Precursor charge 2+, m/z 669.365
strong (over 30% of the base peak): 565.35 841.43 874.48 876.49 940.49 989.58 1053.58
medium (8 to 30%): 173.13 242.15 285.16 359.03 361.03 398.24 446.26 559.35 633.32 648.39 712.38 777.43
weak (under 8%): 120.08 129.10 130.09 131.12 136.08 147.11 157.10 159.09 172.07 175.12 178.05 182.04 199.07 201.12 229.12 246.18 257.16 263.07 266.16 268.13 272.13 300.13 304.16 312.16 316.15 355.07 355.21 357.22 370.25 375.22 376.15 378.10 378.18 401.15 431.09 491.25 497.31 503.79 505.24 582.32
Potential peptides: {"(carb)-LQIVEM(ox)PLAHK": "85%", "something else": "15%"}
Modified residues: carbamylation on the N-terminus and oxidation on M6
Formula: C59H100N16O17S
Matched intensity: 76%
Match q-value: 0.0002
Neutral mass: 1336.715 Da
What each peak is: [(876.49, "y8-CH4SO+"), (940.49, "y8+"), (989.58, "y9-CH4SO+"), (841.43, "y7+"), (1053.58, "y9+"), (565.35, "y5+"), (777.43, "y7-CH4SO+"), (285.16, "b2+"), (712.38, "y6+"), (398.24, "b3+"), (648.39, "y6-CH4SO+"), (242.15, "int(QI)"), (582.32, "y10-H2O++"), (129.10, "a1+"), (157.10, "b1+"), (201.12, "int(VE-CO)"), (355.21, "y3+"), (497.31, "b4+"), (266.16, "y2-H2O+"), (147.11, "y1+"), (229.12, "int(VE)"), (257.16, "a2+"), (130.09, "y1-NH3+"), (370.25, "a3+"), (268.13, "b2-NH3+"), (376.15, "int(VEM(ox))")]

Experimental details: Sample source (organism): Homo sapiens. Conditions of this sample: clinical group: ovarian cancer metastasis; extract: ECM enrichment, urea solubilization, trypsin digest. The proteins had been digested by trypsin. The peptides were measured on Q Exactive.